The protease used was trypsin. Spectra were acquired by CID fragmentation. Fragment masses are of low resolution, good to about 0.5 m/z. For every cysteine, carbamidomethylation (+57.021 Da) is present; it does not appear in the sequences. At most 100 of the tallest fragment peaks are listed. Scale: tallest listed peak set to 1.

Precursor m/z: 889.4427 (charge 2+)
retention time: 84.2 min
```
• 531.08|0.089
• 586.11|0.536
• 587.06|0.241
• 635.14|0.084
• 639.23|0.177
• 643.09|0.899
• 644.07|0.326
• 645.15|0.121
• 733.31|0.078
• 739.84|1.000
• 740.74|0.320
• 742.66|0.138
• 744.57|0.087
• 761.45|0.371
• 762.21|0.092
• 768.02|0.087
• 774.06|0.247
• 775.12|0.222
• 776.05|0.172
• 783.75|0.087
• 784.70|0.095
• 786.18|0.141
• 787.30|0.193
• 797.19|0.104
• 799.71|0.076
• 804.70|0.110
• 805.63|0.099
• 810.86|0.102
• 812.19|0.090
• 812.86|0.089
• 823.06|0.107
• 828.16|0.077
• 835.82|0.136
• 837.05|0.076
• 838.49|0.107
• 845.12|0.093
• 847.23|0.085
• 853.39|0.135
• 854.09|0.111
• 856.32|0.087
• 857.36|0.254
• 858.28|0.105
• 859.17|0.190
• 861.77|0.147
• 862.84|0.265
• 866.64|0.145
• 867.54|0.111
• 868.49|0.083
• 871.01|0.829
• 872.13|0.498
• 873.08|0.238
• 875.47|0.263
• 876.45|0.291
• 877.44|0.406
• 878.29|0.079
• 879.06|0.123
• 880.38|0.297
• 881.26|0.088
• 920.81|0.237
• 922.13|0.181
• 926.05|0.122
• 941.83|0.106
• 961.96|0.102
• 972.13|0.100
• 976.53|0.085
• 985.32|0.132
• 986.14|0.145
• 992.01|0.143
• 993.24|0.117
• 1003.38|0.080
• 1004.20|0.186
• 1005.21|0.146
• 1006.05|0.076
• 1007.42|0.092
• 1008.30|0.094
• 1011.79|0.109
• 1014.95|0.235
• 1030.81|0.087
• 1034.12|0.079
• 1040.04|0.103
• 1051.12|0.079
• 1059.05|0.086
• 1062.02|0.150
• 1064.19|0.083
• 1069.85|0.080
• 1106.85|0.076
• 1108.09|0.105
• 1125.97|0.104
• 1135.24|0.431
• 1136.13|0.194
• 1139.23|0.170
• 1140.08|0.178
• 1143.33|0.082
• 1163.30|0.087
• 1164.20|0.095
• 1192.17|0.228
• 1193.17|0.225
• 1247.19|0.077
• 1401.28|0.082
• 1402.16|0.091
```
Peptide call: GLEPIEFAFMGPQWR 95%
Formula: C84H120N20O21S
Monoisotopic mass: 1776.8658 Da
Precursor mass error: +2.9 ppm
Bonds covered: 6 of 14
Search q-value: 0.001
Measured neutral mass: 1776.871 Da
Residues whose order the peaks leave open: G1-E3, P4-E6, A8-F9, P12-R15
Fragment ions: 586.11 = y4, 643.09 = y5, 774.06 = y6, 1139.23 = y9, 739.84 = y12²⁺, 639.23 = b6, 786.18 = b7, 1004.20 = b9, 1135.24 = b10, 880.38 = parent-H2O²⁺, 587.06 = y4 M+1, 644.07 = y5 M+1, 1005.21 = b9 M+1, 1136.13 = b10 M+1